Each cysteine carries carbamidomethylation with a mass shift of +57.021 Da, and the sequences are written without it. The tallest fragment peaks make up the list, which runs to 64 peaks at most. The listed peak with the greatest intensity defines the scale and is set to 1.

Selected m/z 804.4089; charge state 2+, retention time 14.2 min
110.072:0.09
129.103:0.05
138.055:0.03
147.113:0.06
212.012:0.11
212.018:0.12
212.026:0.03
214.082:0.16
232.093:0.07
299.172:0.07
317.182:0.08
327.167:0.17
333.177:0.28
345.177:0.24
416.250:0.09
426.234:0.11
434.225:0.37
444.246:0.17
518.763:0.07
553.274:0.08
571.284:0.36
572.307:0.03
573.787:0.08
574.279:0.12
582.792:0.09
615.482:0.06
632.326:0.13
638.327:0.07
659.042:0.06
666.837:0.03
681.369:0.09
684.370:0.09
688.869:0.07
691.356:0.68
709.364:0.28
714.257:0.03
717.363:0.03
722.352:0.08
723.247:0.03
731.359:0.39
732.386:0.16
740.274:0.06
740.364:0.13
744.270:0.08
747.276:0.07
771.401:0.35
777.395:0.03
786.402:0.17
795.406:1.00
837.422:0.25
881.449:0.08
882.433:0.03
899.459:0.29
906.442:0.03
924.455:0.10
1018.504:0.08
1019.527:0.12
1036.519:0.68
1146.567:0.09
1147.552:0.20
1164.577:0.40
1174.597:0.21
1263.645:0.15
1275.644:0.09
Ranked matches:
- GSSLVQHQSIHTGEK | 99%
Elemental formula: C67H110N22O24 | Mass error: -1.9 ppm | Intensity explained: 89% | Backbone bonds with an ion: 13 of 14 | Protein: Zinc finger protein 780A (ZNF780A, O75290) | Position in protein: 485-499 | Precursor neutral mass: 1606.803 Da
Peaks accounted for: 110.072 imm H; 129.103 y1-H2O; 147.113 y1; 214.082 b3-H2O; 232.093 b3; 317.182 a4; 327.167 b4-H2O; 333.177 y3; 345.177 b4; 416.250 a5; 426.234 b5-H2O; 434.225 y4; 444.246 b5; 518.763 y9++; 553.274 y5-H2O; 571.284 y5; 572.307 b6; 573.787 y10-H2O++; 574.279 y10-NH3++; 582.792 y10++; 632.326 y11++; 638.327 b12++; 666.837 b13++; 681.369 a7; 684.370 y6; 688.869 y12++; 691.356 b7-H2O; 709.364 b7; 722.352 b14-H2O++; 731.359 b14++; 732.386 y13++; 771.401 y7; 795.406 precursor-H2O++; 837.422 b8; 881.449 y8-H2O; 882.433 y8-NH3; 899.459 y8; 906.442 b9-H2O; 924.455 b9; 1018.504 y9-H2O; 1019.527 b10-H2O; 1036.519 y9; 1146.567 y10-H2O; 1147.552 y10-NH3; 1164.577 y10; 1174.597 b11; 1263.645 y11; 1275.644 b12

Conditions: Source species: Homo sapiens. Experimental condition: strain: U2OS; material: cells; method: Q Exactive HF; fraction: F3. Proteolysis: trypsin. Fragmentation | HCD.